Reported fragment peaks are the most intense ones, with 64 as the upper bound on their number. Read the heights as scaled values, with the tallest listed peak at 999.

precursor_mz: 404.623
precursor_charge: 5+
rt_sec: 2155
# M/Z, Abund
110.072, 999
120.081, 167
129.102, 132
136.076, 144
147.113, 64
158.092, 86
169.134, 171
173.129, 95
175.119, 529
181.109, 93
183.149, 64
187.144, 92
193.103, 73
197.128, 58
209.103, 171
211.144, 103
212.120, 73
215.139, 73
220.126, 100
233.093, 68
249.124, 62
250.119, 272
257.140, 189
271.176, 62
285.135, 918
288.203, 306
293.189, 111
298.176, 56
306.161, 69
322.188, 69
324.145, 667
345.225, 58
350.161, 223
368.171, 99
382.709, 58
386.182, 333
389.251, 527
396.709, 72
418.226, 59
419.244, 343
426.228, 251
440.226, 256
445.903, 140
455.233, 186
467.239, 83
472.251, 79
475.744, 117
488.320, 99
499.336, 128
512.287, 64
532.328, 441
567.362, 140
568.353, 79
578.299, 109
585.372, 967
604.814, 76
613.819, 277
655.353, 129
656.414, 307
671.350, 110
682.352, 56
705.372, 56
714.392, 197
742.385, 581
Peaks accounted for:
110.072 → imm(H)
120.081 → imm(F)
158.092 → y1-NH3
169.134 → PV-CO internal
175.119 → y1
181.109 → AH-CO internal
187.144 → TL-CO internal
197.128 → PV internal
209.103 → AH internal
215.139 → TL internal
249.124 → FT internal
257.140 → a2
271.176 → y2-NH3
285.135 → b2
288.203 → y2
293.189 → y5(2+)
298.176 → PVT internal
368.171 → b3-H2O
386.182 → b3
389.251 → y3
455.233 → b12(3+)
467.239 → b4-H2O
472.251 → SLRD internal
488.320 → y4
512.287 → y14(3+)
567.362 → y5-H2O
578.299 → b10(2+)
585.372 → y5
604.814 → b11-H2O(2+)
613.819 → b11(2+)
656.414 → y6
682.352 → b12(2+)
Candidate: HFTVSLRDQAAHAPVTLR - 99%
PTMs: none; Elemental formula: C89H143N29O25; Share of listed intensity explained: 59%; Bonds covered: 11 of 17; Protein match: Galectin-12 (LGALS12, Q96DT0); Residues: 238-255; Organism: Homo sapiens; Observed mass: 2018.079 Da; Order taken from the database: H1-F2, S5-A10

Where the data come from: Sample origin: Homo sapiens. Cleaved with trypsin. Fragmentation method: HCD.